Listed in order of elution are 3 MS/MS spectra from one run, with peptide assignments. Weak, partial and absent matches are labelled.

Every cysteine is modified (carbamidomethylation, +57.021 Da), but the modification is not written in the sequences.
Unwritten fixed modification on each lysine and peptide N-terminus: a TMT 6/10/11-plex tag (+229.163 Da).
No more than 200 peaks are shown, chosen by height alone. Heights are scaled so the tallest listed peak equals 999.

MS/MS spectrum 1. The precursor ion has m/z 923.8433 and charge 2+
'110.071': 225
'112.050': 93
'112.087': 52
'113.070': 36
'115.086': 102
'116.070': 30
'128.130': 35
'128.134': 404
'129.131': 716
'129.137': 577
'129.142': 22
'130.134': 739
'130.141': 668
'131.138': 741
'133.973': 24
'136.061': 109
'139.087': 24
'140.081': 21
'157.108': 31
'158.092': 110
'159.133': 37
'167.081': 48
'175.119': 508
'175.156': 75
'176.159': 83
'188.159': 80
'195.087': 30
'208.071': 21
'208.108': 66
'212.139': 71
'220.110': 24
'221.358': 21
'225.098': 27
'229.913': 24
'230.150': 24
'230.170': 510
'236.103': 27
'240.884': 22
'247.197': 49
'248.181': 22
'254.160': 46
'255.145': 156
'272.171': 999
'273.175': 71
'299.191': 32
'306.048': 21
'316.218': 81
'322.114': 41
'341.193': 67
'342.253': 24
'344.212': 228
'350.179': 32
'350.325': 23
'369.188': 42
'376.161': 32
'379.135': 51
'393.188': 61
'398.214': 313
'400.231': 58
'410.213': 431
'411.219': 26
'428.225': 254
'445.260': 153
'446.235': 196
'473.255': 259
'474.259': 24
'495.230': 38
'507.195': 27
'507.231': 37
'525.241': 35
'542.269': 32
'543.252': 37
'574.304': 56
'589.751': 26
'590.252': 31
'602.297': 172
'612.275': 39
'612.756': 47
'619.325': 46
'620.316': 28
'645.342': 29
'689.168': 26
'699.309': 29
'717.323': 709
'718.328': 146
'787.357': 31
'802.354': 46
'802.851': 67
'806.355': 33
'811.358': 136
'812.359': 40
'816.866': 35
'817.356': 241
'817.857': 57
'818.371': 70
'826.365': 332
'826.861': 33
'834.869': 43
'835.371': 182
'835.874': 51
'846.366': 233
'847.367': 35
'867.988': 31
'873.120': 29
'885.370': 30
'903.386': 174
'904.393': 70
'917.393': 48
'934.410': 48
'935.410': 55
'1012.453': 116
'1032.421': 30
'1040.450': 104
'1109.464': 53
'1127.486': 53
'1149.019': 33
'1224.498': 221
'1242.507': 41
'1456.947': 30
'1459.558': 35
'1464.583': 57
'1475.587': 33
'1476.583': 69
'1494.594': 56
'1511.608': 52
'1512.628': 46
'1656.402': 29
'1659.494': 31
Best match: NEEDEGHS[+79.9663]NSS[+79.9663]PR
ID confidence: probable, 95%
Next best: n/a
Mods: phosphorylation on S8 and phosphorylation on S11
Theoretical neutral mass: 1845.6771 Da
Precursor mass error: -2.7 ppm
From protein: Heterogeneous nuclear ribonucleoprotein D0 (HNRNPD, Q14103)
Marked peaks: 110.071 (H immonium); 112.087 (R-NH3 immonium); 128.130 (tag reporter); 128.134 (tag reporter); 129.131 (tag reporter); 129.137 (tag reporter); 129.142 (tag reporter); 130.134 (tag reporter); 130.141 (tag reporter); 131.138 (tag reporter); 157.108 (y1-H2O+); 158.092 (y1-NH3+); 175.119 (y1+); 195.087 (int(GH)); 230.170 (whole tag); 254.160 (y2-H2O+); 255.145 (y2-NH3+); 272.171 (y2+); 273.175 (y2+ M+1); 316.218 (a1+); 341.193 (y3-H3PO4+); 344.212 (b1+); 428.225 (y4-H3PO4+); 445.260 (a2+); 473.255 (b2+); 474.259 (b2+ M+1); 542.269 (y5-H3PO4+); 574.304 (a3+); 602.297 (b3+); 699.309 (b4-H2O+); 717.323 (b4+); 718.328 (b4+ M+1); 818.371 (a5+); 846.366 (b5+); 847.367 (b5+ M+1); 885.370 (b6-H2O+); 903.386 (b6+); 904.393 (b6+ M+1); 1012.453 (a7+); 1040.450 (b7+); 1109.464 (b8-H3PO4+)

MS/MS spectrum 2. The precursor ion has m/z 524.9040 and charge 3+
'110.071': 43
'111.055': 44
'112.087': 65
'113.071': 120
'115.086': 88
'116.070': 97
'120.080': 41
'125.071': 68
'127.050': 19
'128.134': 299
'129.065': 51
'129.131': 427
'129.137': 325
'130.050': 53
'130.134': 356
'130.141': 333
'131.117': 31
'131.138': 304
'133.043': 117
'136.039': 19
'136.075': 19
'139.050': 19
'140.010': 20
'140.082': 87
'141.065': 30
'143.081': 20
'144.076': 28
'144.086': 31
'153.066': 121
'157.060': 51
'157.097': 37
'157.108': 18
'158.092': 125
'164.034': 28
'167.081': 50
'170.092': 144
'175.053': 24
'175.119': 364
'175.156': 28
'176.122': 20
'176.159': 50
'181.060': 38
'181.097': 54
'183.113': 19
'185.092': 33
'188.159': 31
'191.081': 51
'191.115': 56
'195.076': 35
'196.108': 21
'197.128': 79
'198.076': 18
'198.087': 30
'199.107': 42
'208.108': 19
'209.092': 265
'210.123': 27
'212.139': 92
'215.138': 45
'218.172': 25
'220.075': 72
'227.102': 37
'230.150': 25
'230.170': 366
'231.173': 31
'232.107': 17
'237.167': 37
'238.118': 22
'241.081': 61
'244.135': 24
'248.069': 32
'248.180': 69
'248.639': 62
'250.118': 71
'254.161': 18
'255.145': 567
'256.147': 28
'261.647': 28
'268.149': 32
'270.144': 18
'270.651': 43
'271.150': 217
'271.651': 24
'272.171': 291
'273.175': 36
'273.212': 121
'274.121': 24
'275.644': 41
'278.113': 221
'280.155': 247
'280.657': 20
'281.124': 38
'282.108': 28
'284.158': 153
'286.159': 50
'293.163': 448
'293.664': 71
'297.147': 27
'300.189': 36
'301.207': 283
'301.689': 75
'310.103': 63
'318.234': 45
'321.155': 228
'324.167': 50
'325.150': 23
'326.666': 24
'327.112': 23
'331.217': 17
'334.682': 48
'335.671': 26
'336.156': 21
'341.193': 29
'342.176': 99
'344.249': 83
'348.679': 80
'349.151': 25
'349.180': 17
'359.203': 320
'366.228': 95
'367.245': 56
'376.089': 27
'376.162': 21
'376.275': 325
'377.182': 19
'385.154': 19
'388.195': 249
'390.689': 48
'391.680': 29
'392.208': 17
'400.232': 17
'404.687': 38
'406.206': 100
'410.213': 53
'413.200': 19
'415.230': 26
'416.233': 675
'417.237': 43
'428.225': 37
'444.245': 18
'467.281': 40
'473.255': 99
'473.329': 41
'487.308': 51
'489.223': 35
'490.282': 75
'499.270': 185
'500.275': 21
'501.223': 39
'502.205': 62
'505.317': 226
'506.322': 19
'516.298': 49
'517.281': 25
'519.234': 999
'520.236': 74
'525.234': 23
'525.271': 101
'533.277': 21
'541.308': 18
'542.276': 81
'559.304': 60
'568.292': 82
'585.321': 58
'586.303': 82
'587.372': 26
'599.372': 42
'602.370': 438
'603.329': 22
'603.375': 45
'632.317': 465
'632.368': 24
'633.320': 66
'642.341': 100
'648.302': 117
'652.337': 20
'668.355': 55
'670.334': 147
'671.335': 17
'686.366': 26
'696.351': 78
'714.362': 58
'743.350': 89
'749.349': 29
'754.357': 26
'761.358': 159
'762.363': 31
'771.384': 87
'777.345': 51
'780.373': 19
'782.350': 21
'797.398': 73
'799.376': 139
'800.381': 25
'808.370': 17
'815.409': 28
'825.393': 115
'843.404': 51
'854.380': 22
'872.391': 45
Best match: ADT[+79.9663]SQEICSPR
ID confidence: likely, 65%
Next best: ADTS[+79.9663]QEICSPR [unlikely, 30%]
Positional isomers that this scan does not fully resolve.
From protein: Nuclear pore complex protein Nup98-Nup96 (NUP98, P52948)
Marked peaks (best match): 112.087 (R-NH3 immonium); 128.134 (tag reporter); 129.131 (tag reporter); 129.137 (tag reporter); 130.134 (tag reporter); 130.141 (tag reporter); 131.138 (tag reporter); 133.043 (C(cam) immonium); 157.108 (y1-H2O+); 158.092 (y1-NH3+); 175.119 (y1+); 176.122 (y1+ M+1); 230.170 (whole tag); 231.173 (whole tag M+1); 254.161 (y2-H2O+); 255.145 (y2-NH3+); 256.147 (y2-NH3+ M+1); 272.171 (y2+); 273.175 (y2+ M+1); 273.212 (a1+); 301.207 (b1+); 341.193 (y3-H2O+); 342.176 (y3-NH3+); 359.203 (y3+); 416.233 (b2+); 417.237 (b2+ M+1); 499.270 (b3-H3PO4+); 500.275 (b3-H3PO4+ M+1); 501.223 (y4-H2O+); 502.205 (y4-NH3+); 519.234 (y4+); 520.236 (y4+ M+1); 586.303 (b4-H3PO4+); 632.317 (y5+); 633.320 (y5+ M+1); 714.362 (b5-H3PO4+); 743.350 (y6-H2O+); 761.358 (y6+); 762.363 (y6+ M+1); 843.404 (b6-H3PO4+); 872.391 (y7-NH3+)

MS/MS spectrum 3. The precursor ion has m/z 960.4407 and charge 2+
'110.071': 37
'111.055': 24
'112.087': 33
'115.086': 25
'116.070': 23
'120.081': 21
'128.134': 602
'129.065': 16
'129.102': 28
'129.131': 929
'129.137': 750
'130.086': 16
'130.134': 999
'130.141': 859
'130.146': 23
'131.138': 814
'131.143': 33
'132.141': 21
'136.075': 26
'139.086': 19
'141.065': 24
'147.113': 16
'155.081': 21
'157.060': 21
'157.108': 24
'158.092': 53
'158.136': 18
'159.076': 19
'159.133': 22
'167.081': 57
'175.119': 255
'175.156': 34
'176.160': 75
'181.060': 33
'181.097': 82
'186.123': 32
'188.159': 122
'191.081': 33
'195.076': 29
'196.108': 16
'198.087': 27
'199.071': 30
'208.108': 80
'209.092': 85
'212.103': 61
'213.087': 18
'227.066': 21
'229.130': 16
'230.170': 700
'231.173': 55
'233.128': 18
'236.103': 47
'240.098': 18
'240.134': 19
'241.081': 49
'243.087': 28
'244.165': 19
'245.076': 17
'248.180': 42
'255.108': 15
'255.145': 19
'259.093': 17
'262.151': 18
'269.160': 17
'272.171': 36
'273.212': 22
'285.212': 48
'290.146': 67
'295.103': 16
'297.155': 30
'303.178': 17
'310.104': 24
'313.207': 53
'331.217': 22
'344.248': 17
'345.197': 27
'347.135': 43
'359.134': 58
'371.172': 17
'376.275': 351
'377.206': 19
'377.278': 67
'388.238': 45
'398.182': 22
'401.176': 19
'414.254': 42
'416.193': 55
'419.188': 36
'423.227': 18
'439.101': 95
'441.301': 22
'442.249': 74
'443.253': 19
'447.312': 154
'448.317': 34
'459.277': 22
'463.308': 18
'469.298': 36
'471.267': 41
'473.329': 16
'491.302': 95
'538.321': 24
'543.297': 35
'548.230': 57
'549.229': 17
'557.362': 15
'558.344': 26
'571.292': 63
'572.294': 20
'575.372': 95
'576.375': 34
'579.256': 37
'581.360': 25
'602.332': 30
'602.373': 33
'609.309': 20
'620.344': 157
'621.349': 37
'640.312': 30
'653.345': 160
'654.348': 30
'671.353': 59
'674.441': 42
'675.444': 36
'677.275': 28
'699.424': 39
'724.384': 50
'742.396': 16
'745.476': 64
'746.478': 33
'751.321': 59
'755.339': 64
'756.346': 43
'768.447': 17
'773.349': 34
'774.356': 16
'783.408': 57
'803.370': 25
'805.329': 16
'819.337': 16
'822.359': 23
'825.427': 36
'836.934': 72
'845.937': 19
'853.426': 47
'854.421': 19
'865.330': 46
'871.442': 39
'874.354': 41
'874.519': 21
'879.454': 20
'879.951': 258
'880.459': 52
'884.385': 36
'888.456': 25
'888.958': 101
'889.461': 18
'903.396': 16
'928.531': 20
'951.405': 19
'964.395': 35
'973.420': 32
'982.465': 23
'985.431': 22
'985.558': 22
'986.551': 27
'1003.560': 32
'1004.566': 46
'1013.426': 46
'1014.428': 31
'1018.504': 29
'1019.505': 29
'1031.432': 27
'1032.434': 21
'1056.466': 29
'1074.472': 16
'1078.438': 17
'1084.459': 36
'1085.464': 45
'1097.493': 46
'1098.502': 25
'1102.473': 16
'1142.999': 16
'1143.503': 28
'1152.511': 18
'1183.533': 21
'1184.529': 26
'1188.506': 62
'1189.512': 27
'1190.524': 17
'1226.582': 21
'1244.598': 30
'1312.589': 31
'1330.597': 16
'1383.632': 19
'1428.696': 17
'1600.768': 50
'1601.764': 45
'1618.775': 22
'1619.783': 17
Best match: M[+15.9949]EES[+79.9663]DEEAVQAK
ID confidence: probable, 90%
Next best: n/a
Mods: oxidation on M1 and phosphorylation on S4
Theoretical neutral mass: 1918.8637 Da
Precursor mass error: +1.6 ppm
From protein: Lysine-specific demethylase 2A (KDM2A, Q9Y2K7)
Marked peaks: 128.134 (tag reporter); 129.131 (tag reporter); 129.137 (tag reporter); 130.134 (tag reporter); 130.141 (tag reporter); 130.146 (tag reporter); 131.138 (tag reporter); 131.143 (tag reporter); 132.141 (tag reporter M+1); 230.170 (whole tag); 231.173 (whole tag M+1); 376.275 (y1+); 377.206 (b1+); 377.278 (y1+ M+1); 442.249 (b2-CH4SO+); 443.253 (b2-CH4SO+ M+1); 447.312 (y2+); 448.317 (y2+ M+1); 557.362 (y3-H2O+); 558.344 (y3-NH3+); 571.292 (b3-CH4SO+); 572.294 (b3-CH4SO+ M+1); 575.372 (y3+); 576.375 (y3+ M+1); 674.441 (y4+); 675.444 (y4+ M+1); 745.476 (y5+); 746.478 (y5+ M+1); 819.337 (b5-H3PO4+); 874.519 (y6+); 985.558 (y7-H2O+); 1003.560 (y7+)

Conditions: Species sampled: Homo sapiens. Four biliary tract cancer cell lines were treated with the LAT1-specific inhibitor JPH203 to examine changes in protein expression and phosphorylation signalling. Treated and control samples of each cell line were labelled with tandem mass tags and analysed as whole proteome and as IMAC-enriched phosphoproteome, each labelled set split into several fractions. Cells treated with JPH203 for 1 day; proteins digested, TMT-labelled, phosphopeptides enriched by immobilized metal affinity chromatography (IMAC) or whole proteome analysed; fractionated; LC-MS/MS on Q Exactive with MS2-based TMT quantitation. Sample details: strain: KKU-100; material: biliary tract cancer cells; extract: IMAC phosphopeptide enrichment. Cleaved with trypsin. Acquisition was done on Q Exactive.